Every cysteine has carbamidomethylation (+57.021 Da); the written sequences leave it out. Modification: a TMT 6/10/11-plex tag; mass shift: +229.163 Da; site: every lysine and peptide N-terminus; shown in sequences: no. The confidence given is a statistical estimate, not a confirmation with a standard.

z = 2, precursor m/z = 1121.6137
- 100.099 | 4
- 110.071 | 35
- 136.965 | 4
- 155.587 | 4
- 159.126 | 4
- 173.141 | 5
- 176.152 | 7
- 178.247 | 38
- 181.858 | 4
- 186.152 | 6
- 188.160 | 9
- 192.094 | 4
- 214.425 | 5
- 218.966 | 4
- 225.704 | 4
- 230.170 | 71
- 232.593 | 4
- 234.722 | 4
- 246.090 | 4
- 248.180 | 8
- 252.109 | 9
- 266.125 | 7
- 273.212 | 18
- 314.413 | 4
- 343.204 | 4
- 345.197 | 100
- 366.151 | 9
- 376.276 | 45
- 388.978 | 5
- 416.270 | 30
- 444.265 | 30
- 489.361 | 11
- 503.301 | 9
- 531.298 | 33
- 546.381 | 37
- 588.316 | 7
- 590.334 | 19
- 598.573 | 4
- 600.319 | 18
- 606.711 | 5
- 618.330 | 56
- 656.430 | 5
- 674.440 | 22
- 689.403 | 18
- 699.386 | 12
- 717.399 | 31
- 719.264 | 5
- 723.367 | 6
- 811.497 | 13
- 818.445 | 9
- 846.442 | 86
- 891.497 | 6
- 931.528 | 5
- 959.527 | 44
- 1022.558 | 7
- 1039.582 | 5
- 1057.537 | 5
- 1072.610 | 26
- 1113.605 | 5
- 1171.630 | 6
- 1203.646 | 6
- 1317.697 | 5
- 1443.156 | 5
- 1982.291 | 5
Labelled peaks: 376.276 y_1, 489.361 y_2, 546.381 y_3, 674.440 y_4, 811.497 y_5, 1039.582 y_7, 345.197 b_1, 444.265 b_2, 531.298 b_3, 618.330 b_4, 717.399 b_5, 846.442 b_6, 959.527 b_7, 1072.610 b_8, 1203.646 b_9, 1317.697 b_10, 656.430 y_4-H2O, 1022.558 y_7-NH3, 600.319 b_4-H2O, 699.386 b_5-H2O, 416.270 a_2, 503.301 a_3, 590.334 a_4, 689.403 a_5, 818.445 a_6, 931.528 a_7, 246.090 internal MN, 252.109 internal NH, 266.125 internal HQ, 366.151 internal NNH, 110.071 imm(H), 230.170 tag ion
Rank 1: DVSSVELLMNNHQGIK
Certainty: confident
PTMs: only the fixed ones
Elemental formula: C91[13C]8H166N24[15N]2O30S
Precursor error: -2.9 ppm
Cleavages seen: 15 of 15
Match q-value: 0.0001
From protein: Spectrin beta chain, non-erythrocytic 1 (SPTBN1, Q01082)
Residues: 1942-1957
Protein's organism: Homo sapiens
Observed mass: 2241.213 Da

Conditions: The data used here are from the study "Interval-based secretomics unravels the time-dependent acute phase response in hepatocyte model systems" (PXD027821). The sample was taken from Homo sapiens. Conditions of this sample: material: secretome (cell culture supernatant). Enzyme: trypsin. MS used: Q Exactive.